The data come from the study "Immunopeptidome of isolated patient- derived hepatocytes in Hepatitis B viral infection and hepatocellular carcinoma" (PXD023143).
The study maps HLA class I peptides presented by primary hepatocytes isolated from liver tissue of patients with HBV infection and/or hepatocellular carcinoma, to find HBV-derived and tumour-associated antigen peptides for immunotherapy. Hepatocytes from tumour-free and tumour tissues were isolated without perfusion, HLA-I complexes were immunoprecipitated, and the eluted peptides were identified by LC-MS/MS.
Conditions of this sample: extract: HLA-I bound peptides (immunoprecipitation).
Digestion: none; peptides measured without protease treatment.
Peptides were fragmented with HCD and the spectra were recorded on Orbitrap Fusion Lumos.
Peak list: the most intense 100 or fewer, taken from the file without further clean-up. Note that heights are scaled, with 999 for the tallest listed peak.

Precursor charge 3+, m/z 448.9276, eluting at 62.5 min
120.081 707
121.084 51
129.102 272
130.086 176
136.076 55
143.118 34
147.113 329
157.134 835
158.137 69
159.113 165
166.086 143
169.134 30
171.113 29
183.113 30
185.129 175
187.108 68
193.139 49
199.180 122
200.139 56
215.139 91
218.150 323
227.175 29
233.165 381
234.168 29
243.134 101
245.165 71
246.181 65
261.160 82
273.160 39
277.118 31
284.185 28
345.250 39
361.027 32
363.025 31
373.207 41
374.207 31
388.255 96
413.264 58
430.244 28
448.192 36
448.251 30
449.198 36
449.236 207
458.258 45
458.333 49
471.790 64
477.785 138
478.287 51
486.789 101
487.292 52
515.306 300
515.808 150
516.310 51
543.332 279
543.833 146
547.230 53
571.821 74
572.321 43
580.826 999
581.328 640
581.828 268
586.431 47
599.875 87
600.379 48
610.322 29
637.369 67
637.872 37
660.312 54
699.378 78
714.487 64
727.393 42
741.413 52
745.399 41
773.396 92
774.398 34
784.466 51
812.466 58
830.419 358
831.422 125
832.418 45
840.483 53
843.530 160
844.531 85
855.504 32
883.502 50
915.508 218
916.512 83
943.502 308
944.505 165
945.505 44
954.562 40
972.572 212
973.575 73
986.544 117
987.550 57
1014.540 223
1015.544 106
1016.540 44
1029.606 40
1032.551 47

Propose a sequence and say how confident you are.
{"AIMSGRDLIGIAK": "99%"}

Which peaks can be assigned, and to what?
580.826 = y11++; 157.134 = a2; 581.328 = y11++ iso1; 147.113 = y1; 218.150 = y2; 515.306 = y10++; 129.102 = y1-H2O; 581.828 = y11++ iso2; 1014.540 = b10; 130.086 = y1-NH3; 185.129 = b2; 515.808 = y10++ iso1; 986.544 = a10; 1015.544 = b10 iso1; 388.255 = y4; 571.821 = y11-H2O++; 158.137 = a2 iso1; 637.369 = y12++; 471.790 = y9++; 987.550 = a10 iso1; 200.139 = y2-H2O; 516.310 = y10++ iso2; 1016.540 = b10 iso2; 572.321 = y11-H2O++ iso1; 1029.606 = y10; 637.872 = y12++ iso1

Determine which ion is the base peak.
Ion: y11++. m/z: 580.826. Corresponds to the last 11 residues (MSGRDLIGIAK), charge 2+.

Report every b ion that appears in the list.
b2 and b10.

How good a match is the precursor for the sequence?
The calculated value is m/z 448.9271, and the resulting error is +1.1 ppm.